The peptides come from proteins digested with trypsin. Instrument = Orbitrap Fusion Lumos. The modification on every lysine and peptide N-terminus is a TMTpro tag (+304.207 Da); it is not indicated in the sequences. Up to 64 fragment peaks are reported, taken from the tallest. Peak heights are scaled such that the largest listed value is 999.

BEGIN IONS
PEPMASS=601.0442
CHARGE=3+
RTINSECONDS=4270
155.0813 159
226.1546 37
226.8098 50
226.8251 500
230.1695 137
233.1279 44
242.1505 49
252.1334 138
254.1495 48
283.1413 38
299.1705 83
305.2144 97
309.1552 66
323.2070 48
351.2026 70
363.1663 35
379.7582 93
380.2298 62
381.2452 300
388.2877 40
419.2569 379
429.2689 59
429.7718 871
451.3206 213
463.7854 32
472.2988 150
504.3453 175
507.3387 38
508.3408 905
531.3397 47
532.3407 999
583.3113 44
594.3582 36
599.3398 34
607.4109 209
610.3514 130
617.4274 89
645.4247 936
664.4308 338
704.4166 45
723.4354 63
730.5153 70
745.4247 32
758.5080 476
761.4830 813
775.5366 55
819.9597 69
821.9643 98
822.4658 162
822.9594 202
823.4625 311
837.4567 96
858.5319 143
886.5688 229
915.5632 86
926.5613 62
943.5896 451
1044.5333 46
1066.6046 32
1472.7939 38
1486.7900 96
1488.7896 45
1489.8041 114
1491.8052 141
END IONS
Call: NIILQGPPGVGK
Reliability: 0.99
Modified residues: only the fixed ones
Formula: C70[13C]14H143N17[15N]4O21
Calculated mass: 1800.1118 Da
Precursor mass error: -0.6 ppm
Share of listed intensity explained: 72%
Bond coverage: 11 of 11
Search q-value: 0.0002
Precursor neutral mass: 1800.111 Da
Stretches of unproven order: none
Peak identities:
| m/z | ion |
|---|---|
| 155.0813 | internal-GP |
| 242.1505 | internal-LQ |
| 252.1334 | internal-GPP |
| 254.1495 | internal-PGV |
| 283.1413 | internal-QGP |
| 299.1705 | internal-LQG |
| 305.2144 | intact tag |
| 309.1552 | internal-GPPG |
| 351.2026 | internal-PPGV |
| 381.2452 | y5²⁺ |
| 419.2569 | b1 |
| 429.7718 | y6²⁺ |
| 451.3206 | y1 |
| 504.3453 | a2 |
| 508.3408 | y2 |
| 532.3407 | b2 |
| 607.4109 | y3 |
| 617.4274 | a3 |
| 645.4247 | b3 |
| 664.4308 | y4 |
| 730.5153 | a4 |
| 758.5080 | b4 |
| 761.4830 | y5 |
| 858.5319 | y6 |
| 886.5688 | b5 |
| 915.5632 | y7 |
| 926.5613 | b6-NH3 |
| 943.5896 | b6 |